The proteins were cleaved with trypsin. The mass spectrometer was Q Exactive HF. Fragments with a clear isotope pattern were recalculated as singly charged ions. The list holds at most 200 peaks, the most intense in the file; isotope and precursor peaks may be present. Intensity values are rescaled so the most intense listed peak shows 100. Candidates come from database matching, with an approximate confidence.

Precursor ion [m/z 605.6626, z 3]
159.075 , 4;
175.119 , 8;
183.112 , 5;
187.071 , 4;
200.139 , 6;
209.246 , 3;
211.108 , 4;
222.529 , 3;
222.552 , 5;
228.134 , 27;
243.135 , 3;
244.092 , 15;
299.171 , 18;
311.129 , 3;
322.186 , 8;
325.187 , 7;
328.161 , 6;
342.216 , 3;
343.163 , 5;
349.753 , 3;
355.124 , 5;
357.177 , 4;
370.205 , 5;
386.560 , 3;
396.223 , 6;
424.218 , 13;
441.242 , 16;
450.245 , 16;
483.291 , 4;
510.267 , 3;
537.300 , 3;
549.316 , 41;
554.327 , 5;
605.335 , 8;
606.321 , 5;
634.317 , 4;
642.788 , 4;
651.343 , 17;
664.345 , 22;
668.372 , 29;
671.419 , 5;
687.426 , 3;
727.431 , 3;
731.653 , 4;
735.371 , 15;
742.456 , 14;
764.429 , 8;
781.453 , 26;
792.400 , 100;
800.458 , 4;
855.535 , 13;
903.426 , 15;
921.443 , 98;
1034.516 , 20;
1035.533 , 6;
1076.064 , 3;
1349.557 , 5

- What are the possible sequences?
  LNAAALNLLEGADVQFR
Match confidence: high, 99%

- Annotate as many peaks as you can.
  175.119 y(1), 322.186 y(2), 450.245 y(3), 549.316 y(4), 664.345 y(5), 735.371 y(6), 792.400 y(7), 921.443 y(8), 1034.516 y(9), 228.134 b(2), 299.171 b(3), 370.205 b(4), 441.242 b(5), 554.327 b(6), 668.372 b(7), 781.453 b(8), 903.426 y(8)-18, 211.108 b(2)-17, 424.218 b(5)-17, 537.300 b(6)-17, 651.343 b(7)-17, 764.429 b(8)-17, 200.139 a(2), 159.075 internal-EG-28, 187.071 internal-EG, 243.135 internal-LE, 244.092 internal-GAD, 328.161 internal-NAAA

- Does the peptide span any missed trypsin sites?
  No site was missed.

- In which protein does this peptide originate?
  ATP phosphoribosyltransferase (BJF96_g2253, A0AA44WNJ2), residues 29 to 45; number of other genes with the same peptide: 1.